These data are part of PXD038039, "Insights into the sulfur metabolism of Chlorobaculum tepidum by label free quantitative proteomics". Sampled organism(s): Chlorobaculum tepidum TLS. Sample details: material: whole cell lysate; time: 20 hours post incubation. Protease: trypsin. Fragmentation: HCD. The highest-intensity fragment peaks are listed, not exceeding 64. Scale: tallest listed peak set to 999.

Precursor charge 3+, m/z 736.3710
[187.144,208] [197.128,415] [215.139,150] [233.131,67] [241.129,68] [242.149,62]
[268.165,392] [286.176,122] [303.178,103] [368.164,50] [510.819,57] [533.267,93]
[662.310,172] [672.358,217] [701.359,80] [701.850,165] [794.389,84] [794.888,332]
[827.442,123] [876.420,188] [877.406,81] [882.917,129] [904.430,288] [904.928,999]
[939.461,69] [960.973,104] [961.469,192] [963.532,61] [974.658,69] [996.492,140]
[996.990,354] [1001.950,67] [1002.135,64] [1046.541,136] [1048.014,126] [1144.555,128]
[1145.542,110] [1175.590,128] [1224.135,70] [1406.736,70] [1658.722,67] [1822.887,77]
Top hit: LTAIGYGETRPVATN[Deamidated]ETEAGR (80%)
Observed mass: 2206.091 Da
Matched peaks: 187.144 is a2, 197.128 is b2-18, 215.139 is b2, 242.149 is int(AIG), 268.165 is b3-18, 286.176 is b3, 303.178 is y3, 533.267 is y5, 662.310 is y6, 701.850 is y13(2+), 794.888 is y15(2+), 876.420 is y16(2+), 904.928 is y17(2+), 961.469 is y18(2+), 996.990 is y19(2+), 1145.542 is y11